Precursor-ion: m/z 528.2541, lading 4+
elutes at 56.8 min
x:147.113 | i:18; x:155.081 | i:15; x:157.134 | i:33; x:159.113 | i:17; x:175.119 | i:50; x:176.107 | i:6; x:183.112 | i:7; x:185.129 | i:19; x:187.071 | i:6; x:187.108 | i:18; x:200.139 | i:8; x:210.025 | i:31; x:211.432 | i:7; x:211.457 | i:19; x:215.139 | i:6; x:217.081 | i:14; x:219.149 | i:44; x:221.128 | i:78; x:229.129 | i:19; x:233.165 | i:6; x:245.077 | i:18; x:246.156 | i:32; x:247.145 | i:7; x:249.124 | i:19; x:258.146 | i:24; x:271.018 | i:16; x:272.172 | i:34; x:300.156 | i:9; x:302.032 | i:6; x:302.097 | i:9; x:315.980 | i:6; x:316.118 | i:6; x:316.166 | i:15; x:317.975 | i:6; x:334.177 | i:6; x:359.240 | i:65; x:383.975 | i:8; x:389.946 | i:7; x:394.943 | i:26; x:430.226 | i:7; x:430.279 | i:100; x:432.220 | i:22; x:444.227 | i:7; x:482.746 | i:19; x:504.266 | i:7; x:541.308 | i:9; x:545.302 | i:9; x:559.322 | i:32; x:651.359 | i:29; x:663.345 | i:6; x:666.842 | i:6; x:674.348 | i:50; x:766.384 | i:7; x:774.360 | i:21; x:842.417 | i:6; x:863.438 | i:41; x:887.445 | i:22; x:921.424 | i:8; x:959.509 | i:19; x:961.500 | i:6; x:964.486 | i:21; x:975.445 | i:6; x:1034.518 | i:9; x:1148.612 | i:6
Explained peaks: 175.119 y1, 246.156 y2, 359.240 y3, 430.279 y4, 559.322 y5, 674.348 y6, 975.445 y9, 774.360 b6, 887.445 b7, 444.227 b7(2+), 1034.518 b8, 229.129 y2-NH3, 541.308 y5-H2O, 302.097 int. DGE
Top hit: HKEMTFIFTDGEDEALAR (0.99)
PTMs: none | Precursor mass error: +1.7 ppm | Explained intensity: 35% | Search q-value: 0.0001 | Protein: Beta-1,3-N-acetylglucosaminyltransferase lunatic fringe (LFNG, Q8NES3) | Position in protein: 141-158

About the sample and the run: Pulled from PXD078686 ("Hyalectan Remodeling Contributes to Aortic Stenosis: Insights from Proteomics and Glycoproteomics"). The sample was prepared from Homo sapiens. The sample: material: aortic valve leaflet; extract: 4 M guanidine hydrochloride extract (core matrisome), deglycosylated. Digestion enzyme: trypsin. Mass spectrometer: Q Exactive HF. Fragmentation method: HCD.